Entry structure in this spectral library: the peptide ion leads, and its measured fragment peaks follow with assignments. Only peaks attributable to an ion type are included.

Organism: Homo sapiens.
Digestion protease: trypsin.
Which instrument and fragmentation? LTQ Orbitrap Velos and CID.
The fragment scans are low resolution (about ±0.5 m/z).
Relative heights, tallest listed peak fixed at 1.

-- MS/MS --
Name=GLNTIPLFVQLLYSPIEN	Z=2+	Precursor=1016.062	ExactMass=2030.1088
m/z (Th),Intensity,assignment
368.31,0.04,b(4)-H2O
454.33,0.03,y(4)-H2O
471.41,0.06,a(5)
472.26,0.10,y(4)
481.32,0.19,b(5)-H2O
499.30,0.22,b(5)
559.27,0.22,y(5)
722.35,0.09,y(6)
723.42,0.04,y(6) isotope
835.52,0.10,y(7)
856.55,0.09,b(8)
857.59,0.04,b(8) isotope
937.66,0.11,b(9)-H2O
948.59,0.06,y(8)
949.76,0.03,y(8) isotope
955.43,0.16,b(9)
956.61,0.07,b(9) isotope
1065.73,0.14,b(10)-H2O
1076.51,0.28,y(9)
1077.51,0.11,y(9) isotope
1175.72,0.18,y(10)
1176.68,0.10,y(10) isotope
1178.76,0.04,b(11)-H2O
1196.76,0.09,b(11)
1197.78,0.05,b(11) isotope
1291.89,0.05,b(12)-H2O
1309.88,0.09,b(12)
1310.84,0.06,b(12) isotope
1322.77,0.07,y(11)
1323.95,0.06,y(11) isotope
1472.91,0.20,b(13)
1473.98,0.14,b(13) isotope
1531.89,0.07,a(14)
1532.86,1.00,y(13)
1533.88,0.74,y(13) isotope
1543.01,0.04,b(14)-NH3
1560.05,0.07,b(14)
Confidence: firm, 99%